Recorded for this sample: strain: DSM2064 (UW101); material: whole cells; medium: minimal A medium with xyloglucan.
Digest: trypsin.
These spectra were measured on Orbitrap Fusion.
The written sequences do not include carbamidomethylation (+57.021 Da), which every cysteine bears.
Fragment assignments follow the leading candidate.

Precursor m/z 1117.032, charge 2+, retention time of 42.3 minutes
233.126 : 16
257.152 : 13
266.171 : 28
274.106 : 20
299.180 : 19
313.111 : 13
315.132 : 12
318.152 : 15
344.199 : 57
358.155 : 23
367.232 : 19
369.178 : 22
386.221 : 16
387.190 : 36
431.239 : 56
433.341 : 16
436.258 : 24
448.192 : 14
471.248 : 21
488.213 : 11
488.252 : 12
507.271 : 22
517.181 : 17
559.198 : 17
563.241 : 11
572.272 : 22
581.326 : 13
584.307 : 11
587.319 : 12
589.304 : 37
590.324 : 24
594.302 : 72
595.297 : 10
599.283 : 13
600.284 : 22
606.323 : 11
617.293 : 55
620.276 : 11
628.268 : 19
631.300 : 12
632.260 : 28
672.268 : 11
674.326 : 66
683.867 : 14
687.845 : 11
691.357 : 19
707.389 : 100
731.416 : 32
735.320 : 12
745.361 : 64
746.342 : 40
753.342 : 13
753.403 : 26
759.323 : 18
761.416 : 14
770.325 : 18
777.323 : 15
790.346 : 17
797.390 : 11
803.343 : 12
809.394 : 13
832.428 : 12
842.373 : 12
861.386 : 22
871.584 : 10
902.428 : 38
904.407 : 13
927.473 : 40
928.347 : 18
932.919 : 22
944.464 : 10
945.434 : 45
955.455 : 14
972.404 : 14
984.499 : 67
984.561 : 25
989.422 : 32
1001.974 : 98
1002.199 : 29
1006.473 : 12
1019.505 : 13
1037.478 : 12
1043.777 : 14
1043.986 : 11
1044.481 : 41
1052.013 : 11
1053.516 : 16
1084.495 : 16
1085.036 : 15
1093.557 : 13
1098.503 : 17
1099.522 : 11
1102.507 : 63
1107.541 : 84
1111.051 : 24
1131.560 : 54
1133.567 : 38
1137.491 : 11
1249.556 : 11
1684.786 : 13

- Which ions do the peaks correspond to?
  y4: 594.302
y5: 707.389
y7: 927.473
y8: 984.499
y9: 1131.560
y17(2+): 945.434
y18(2+): 1001.974
b3: 344.199
b4: 431.239
b5: 488.252
b6: 617.293
b7: 674.326
b8: 745.361
b10: 989.422
b11: 1102.507
b12: 1249.556
b19(2+): 1043.986
b6-H2O: 599.283
b9-H2O: 842.373
b11-H2O: 1084.495
a6: 589.304
internal GEGA: 315.132

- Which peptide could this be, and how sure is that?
  MVLSGEGADELFGGYLYFHK
Confidence: 99%
Close rivals: none

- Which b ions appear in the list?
  b3, b4, b5, b6, b7, b8, b10, b11, b12 and b19.

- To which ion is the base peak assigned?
  At m/z 707.389 the ion is y5, which denotes the last 5 residues (LYFHK), charge 1+.

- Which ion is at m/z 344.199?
  Identity of m/z 344.199: b3 - the first 3 residues (MVL), charge 1+.

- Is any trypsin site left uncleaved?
  None were missed.